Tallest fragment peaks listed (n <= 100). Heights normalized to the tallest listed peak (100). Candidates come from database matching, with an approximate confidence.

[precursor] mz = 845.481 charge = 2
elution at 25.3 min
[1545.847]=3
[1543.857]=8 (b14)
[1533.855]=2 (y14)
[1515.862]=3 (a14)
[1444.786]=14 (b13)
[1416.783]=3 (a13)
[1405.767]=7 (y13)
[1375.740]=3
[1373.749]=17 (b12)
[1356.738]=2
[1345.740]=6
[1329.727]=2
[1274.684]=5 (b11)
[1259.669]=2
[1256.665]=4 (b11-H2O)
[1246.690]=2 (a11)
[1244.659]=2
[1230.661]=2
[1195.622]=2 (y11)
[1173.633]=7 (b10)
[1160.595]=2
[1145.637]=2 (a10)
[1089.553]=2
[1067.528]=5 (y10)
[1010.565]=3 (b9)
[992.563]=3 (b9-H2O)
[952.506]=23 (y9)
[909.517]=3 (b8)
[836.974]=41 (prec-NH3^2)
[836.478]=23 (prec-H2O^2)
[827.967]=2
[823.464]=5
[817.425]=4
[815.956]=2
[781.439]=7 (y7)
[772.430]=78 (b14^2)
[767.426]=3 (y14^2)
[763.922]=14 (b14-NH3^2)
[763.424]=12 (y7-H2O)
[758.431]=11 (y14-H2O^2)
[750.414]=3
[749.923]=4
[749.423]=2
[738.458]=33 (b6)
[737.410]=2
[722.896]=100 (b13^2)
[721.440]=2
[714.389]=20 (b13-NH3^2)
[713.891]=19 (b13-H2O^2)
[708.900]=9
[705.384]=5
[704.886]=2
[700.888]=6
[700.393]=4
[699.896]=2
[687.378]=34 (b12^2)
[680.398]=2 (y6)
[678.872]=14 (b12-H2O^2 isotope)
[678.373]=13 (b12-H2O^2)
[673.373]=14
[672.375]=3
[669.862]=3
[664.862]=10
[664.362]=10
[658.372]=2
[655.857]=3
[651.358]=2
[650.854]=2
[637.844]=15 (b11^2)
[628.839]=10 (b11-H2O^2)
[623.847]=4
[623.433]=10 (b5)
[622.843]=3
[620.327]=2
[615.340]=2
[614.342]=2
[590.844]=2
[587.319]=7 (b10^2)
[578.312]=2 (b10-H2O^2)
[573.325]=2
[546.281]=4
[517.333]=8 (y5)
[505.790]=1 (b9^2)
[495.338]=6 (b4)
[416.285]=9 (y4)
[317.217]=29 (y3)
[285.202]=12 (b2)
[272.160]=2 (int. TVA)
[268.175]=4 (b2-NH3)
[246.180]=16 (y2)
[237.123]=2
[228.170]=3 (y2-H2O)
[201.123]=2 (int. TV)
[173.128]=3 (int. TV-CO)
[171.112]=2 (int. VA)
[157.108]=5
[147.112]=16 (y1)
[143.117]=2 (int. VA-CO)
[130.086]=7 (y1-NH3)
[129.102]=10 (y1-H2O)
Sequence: RKPLKDGNTYTVAVK
Reliability: 99%
Mods: none
Calculated monoisotopic mass: 1688.9574 Da
Source protein: Acetyl-coenzyme A thioesterase (ACOT12, Q8WYK0)
Residues whose order the peaks leave open: P3-L4, G7-N8

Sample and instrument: The sample material stems from Homo sapiens. enzyme=trypsin. Fragmentation: HCD.